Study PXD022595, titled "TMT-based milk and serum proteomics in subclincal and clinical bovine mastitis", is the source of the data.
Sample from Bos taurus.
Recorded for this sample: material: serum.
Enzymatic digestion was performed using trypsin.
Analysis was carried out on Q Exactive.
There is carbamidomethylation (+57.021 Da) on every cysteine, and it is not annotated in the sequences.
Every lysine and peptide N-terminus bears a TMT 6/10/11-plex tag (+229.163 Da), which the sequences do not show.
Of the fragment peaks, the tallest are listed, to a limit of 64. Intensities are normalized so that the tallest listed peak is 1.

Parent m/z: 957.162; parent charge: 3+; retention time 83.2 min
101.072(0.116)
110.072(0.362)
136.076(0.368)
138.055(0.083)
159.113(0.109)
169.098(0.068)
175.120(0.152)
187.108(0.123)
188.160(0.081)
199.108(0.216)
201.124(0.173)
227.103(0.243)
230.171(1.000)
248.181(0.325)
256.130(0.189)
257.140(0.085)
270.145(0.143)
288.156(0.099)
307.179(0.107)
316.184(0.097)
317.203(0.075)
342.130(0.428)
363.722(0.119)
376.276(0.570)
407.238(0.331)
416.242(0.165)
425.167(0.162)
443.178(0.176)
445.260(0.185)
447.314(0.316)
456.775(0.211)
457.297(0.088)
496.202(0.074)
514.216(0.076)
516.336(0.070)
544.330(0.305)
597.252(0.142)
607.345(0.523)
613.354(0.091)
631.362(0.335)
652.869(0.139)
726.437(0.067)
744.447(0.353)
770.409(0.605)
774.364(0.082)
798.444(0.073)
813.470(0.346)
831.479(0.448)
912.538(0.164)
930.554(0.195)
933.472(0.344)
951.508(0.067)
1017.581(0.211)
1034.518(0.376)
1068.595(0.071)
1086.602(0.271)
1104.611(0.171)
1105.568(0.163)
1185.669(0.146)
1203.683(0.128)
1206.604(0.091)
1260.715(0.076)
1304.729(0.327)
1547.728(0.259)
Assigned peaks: 376.28 [y1 +K] | 447.31 [y2 +A] | 607.35 [y3 +C] | 770.41 [y4 +Y] | 933.47 [y5 +Y] | 1034.52 [y6 +T] | 1206.60 [y8 +TA] | 317.20 [b1 +S] | 445.26 [b2 +Q] | 544.33 [b3 +V] | 631.36 [b4 +S] | 744.45 [b5 +L] | 831.48 [b6 +S] | 613.35 [b4-18] | 726.44 [b5-18] | 813.47 [b6-18] | 516.34 [a3] | 159.11 [internal VS-28] | 169.10 [internal VS-18] | 187.11 [internal VS] | 201.12 [internal SL] | 270.15 [internal SLS-18] | 288.16 [internal SLS] | 101.07 [imm Q] | 136.08 [imm Y] | 230.17 [whole tag]
Assignment: SQVSLSLSSVTTEDTATYYCAK
Conf.: 0.99
Modifications: only the fixed ones | Molecular formula: C118[13C]8H203N27[15N]2O44S | Calculated monoisotopic mass: 2868.4469 Da | Share of listed intensity explained: 53% | Protein match: Ig-like domain-containing protein (A5D7Q2) | Taxon: Bos taurus | Observed mass: 2868.464 Da